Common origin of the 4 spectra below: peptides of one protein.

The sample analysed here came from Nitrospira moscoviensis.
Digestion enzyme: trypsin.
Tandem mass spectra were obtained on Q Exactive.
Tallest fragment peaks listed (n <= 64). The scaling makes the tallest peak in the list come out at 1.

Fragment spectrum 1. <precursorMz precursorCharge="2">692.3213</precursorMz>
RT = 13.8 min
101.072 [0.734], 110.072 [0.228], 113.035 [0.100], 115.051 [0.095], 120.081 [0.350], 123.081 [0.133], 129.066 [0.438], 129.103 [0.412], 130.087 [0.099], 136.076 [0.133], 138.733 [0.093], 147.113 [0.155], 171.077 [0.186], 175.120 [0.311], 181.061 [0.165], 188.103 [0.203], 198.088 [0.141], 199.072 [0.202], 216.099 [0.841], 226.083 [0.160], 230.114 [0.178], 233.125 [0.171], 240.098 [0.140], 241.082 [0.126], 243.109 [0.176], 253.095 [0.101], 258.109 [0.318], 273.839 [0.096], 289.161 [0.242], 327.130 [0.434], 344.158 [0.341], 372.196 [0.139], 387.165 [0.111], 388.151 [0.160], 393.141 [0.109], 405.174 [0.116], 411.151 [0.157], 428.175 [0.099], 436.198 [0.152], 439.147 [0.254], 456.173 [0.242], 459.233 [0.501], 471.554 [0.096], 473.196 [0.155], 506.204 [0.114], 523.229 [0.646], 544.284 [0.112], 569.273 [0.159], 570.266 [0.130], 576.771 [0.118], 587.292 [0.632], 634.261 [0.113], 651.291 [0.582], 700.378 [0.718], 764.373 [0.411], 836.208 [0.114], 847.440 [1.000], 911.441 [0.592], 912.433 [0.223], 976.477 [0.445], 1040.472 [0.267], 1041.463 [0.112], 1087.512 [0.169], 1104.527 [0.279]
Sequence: TNQEFLQSM[Oxidation]NR
Probability: 0.99
Fragment annotation:
  101.072 imm Q
  120.081 imm F
  175.120 y1
  188.103 a2
  198.088 b2-18
  199.072 b2-17
  216.099 b2
  289.161 y2
  327.130 b3-17
  344.158 b3
  387.165 int(QEF-18)
  405.174 int(QEF)
  436.198 y3
  456.173 b4-17
  459.233 y4-64
  473.196 b4
  506.204 y4-17
  523.229 y4
  587.292 y5-64
  634.261 y5-17
  651.291 y5
  700.378 y6-64
  764.373 y6
  847.440 y7-64
  911.441 y7
  1040.472 y8

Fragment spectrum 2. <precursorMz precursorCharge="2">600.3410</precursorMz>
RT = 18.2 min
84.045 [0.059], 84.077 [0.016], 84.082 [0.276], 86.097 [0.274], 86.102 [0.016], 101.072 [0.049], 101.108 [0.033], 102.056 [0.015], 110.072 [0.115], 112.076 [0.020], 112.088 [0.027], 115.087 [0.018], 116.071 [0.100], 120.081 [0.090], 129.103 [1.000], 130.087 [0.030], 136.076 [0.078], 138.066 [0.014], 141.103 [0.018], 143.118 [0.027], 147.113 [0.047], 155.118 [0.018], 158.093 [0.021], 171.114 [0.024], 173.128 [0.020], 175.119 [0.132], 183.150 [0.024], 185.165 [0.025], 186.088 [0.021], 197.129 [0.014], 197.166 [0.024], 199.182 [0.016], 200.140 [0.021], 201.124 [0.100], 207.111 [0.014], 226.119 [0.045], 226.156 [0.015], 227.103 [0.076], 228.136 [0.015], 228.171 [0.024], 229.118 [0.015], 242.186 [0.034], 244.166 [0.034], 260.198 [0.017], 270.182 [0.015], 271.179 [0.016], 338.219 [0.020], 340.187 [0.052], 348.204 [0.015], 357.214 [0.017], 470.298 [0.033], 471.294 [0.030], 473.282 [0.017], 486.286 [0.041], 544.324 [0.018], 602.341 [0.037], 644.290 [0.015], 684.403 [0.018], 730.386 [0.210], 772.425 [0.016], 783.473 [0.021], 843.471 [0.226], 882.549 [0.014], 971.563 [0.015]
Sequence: DLKIEGAANLR
Probability: 0.99
Fragment annotation:
  84.045 imm E-18
  84.082 imm K-17
  86.097 imm L/I
  101.108 imm K
  102.056 imm E
  112.088 imm R-17
  158.093 y1-17
  175.119 y1
  201.124 a2
  229.118 b2
  271.179 y2-17
  340.187 b3-17
  357.214 b3
  470.298 b4
  473.282 y4
  486.286 y9^2+
  544.324 y5
  730.386 y7
  843.471 y8
  971.563 y9

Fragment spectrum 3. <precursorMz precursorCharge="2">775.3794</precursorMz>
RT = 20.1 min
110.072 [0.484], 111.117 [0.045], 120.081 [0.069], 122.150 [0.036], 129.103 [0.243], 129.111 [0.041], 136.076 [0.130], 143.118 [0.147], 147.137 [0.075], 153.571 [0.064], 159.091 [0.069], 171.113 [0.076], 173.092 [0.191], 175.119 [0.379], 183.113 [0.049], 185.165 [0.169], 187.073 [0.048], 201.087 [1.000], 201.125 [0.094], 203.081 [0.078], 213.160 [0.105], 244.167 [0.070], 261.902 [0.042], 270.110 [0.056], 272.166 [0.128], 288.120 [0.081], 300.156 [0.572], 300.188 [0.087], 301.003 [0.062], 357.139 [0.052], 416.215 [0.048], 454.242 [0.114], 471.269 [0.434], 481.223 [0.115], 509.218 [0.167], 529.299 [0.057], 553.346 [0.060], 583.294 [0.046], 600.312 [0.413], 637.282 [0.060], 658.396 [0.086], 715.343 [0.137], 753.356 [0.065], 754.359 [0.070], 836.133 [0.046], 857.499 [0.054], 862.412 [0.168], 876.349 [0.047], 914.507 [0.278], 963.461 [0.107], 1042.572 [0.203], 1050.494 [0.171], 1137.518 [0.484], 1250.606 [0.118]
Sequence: AEVISSTFDEPAQR
Probability: 0.99
Fragment annotation:
  120.081 imm F
  173.092 a2
  175.119 y1
  183.113 int(IS-18)
  185.165 int(VI-28)
  201.087 b2
  201.125 int(IS)
  213.160 int(VI)
  300.156 b3
  454.242 y4-17
  471.269 y4
  600.312 y5
  715.343 y6
  862.412 y7
  963.461 y8
  1050.494 y9
  1137.518 y10
  1250.606 y11

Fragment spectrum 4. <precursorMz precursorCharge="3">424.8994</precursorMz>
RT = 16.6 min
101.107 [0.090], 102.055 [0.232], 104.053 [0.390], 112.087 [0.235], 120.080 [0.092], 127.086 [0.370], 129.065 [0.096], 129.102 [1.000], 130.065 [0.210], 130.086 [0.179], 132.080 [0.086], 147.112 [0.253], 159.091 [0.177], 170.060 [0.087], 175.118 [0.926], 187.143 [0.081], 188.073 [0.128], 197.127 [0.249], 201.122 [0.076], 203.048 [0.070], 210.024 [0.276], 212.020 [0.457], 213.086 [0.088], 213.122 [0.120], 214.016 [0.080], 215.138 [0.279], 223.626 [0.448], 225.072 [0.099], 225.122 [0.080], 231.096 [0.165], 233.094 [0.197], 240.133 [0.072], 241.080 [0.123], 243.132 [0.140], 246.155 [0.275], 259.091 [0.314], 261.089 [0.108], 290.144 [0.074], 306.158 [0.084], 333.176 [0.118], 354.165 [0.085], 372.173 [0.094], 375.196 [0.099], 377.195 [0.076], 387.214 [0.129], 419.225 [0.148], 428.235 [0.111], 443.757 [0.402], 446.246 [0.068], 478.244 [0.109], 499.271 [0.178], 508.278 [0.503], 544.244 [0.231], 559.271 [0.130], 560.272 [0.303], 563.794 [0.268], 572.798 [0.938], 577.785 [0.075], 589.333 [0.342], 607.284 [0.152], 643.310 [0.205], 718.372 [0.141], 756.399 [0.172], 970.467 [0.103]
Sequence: KEELLVDRDR
Probability: 0.99
Fragment annotation:
  101.107 a1
  102.055 imm E
  112.087 imm R-17
  175.118 y1
  223.626 y3^2+
  240.133 b2-18
  290.144 y2
  354.165 int(EEL-18)
  372.173 int(EEL)
  387.214 y6^2+
  419.225 prec-17^3+
  428.235 y3-18
  443.757 y7^2+
  446.246 y3
  499.271 y8-18^2+
  508.278 y8^2+
  544.244 y4-17
  563.794 y9-18^2+
  572.798 y9^2+
  643.310 y5-17
  756.399 y6-17

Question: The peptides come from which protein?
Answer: Transcription termination factor Rho (rho, A0A0K2G8R5).

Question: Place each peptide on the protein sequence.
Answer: DLKIEGAANLR (28-38), AEVISSTFDEPAQR (230-243), KEELLVDRDR (372-381), TNQEFLQSMNR (413-423).

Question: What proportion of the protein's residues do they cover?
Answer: The protein has 423 residues and they cover 46 of them (11%).